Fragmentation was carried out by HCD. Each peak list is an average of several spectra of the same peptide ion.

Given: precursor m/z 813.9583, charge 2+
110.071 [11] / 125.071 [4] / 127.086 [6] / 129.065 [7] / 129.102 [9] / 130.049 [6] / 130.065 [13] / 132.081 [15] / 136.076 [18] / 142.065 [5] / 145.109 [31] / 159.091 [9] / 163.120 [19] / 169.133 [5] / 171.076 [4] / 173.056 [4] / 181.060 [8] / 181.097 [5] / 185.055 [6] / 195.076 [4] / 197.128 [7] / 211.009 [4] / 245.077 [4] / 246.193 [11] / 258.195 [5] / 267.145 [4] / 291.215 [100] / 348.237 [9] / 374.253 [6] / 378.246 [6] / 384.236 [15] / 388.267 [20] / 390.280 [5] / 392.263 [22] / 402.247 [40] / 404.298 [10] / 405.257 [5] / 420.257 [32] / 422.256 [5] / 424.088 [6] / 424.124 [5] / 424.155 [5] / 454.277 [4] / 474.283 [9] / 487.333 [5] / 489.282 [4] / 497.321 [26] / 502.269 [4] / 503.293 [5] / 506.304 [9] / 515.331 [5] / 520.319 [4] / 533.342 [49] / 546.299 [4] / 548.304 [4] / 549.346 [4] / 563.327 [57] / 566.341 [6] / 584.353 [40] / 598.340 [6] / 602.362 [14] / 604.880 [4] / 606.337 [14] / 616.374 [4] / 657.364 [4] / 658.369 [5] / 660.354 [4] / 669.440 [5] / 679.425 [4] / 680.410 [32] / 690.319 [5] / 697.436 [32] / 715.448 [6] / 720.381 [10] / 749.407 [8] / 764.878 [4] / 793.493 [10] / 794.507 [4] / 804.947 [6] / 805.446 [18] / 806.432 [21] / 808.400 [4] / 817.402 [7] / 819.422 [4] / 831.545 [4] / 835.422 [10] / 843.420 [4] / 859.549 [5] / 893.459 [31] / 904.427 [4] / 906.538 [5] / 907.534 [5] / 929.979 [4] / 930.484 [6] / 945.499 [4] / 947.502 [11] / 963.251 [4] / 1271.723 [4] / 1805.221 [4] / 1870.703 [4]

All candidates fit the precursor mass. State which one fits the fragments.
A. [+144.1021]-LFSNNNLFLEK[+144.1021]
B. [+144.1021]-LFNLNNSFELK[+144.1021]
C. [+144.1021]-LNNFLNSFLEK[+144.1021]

A, i.e. [+144.1021]-LFSNNNLFLEK[+144.1021]. b and y ions matched in the spectrum: 12 for A, 8 for B and 7 for C.

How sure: 0.99
Fragment annotation: 145.109 = intact tag; 258.195 = b1; 291.215 = y1; 402.247 = y2-18; 405.257 = b2; 420.257 = y2; 454.277 = y6^2; 474.283 = b3-18; 503.293 = internal-LFLE; 515.331 = y3-18; 533.342 = y3; 606.337 = b4; 680.410 = y4; 720.381 = b5; 793.493 = y5; 794.507 = y5+i; 804.947 = precursor-18^2; 805.446 = precursor-17^2; 817.402 = b6-17; 907.534 = y6; 930.484 = b7-17; 947.502 = b7